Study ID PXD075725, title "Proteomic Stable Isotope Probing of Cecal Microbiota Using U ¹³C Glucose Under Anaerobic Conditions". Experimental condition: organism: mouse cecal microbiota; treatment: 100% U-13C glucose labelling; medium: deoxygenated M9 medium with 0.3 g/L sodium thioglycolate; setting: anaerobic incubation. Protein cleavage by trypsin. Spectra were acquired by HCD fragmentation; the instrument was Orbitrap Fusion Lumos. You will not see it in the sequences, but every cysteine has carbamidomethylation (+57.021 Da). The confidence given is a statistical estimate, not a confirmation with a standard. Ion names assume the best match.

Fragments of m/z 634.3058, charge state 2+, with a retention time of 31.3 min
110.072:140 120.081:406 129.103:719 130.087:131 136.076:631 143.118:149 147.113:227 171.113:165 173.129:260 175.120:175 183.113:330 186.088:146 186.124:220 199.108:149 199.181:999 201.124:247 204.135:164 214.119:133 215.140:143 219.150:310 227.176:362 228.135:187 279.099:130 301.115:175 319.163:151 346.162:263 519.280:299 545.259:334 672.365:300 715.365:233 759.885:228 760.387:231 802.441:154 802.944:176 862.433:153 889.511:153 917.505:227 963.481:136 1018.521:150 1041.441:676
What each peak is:
y1-H2O+ 129.10
y1-NH3+ 130.09
immonium Y 136.08
y1+ 147.11
a2+ 199.18
b2+ 227.18
y9+ 1041.44
Peptide candidates:
- LLSGDYDIDEK - tentative, 60%
- another sequence or form - tentative, 40%
Neutral mass: 1266.597 Da